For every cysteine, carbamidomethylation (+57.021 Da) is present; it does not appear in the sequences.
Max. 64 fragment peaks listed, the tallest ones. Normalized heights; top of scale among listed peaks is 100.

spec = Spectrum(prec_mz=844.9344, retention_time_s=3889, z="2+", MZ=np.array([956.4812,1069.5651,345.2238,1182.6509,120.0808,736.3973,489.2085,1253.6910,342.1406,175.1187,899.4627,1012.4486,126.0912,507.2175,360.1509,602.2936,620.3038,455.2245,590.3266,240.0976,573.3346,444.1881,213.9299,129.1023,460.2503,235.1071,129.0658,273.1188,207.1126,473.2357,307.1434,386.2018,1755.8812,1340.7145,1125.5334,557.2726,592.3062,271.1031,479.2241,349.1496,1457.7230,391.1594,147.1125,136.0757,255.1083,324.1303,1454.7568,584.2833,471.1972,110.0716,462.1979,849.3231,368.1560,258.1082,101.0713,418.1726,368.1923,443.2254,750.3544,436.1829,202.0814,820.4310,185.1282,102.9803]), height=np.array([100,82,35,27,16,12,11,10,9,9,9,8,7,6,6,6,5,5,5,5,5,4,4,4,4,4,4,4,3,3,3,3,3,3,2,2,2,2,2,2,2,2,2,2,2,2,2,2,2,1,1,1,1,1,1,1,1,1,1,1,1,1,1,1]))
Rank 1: FSGGSAIIGYYLDK[Acetyl]R (confident, 99%)
Modifications: acetylation on K14
Formula: C78H117N19O23
Calculated monoisotopic mass: 1687.8570 Da
Error: -1.6 ppm
Protein's organism: Mus musculus
Observed mass: 1687.854 Da
Peak annotations: 120.0808 = Imm-F | 126.0912 = Imm-K(ac)-NH3 | 136.0757 = Imm-Y | 175.1187 = y1 | 185.1282 = int(AI) | 202.0814 = int(SGG) | 207.1126 = a2 | 235.1071 = b2 | 273.1188 = int(GGSA) | 345.2238 = y2 | 349.1496 = b4 | 418.1726 = b5-H2O | 436.1829 = b5 | 443.2254 = y3-NH3 | 460.2503 = y3 | 479.2241 = a6 | 489.2085 = b6-H2O | 507.2175 = b6 | 573.3346 = y4 | 592.3062 = a7 | 602.2936 = b7-H2O | 620.3038 = b7 | 736.3973 = y5 | 899.4627 = y6 | 956.4812 = y7 | 1069.5651 = y8 | 1182.6509 = y9 | 1253.6910 = y10 | 1340.7145 = y11 | 1454.7568 = y13

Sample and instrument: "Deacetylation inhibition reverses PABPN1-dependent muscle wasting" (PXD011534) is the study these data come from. Sample from Mus musculus. The sample: genotype: PABPN1 knockdown (shRNA); extract: acetyl-lysine peptide enrichment. Proteolytic enzyme: trypsin. Analysis was carried out on Q Exactive.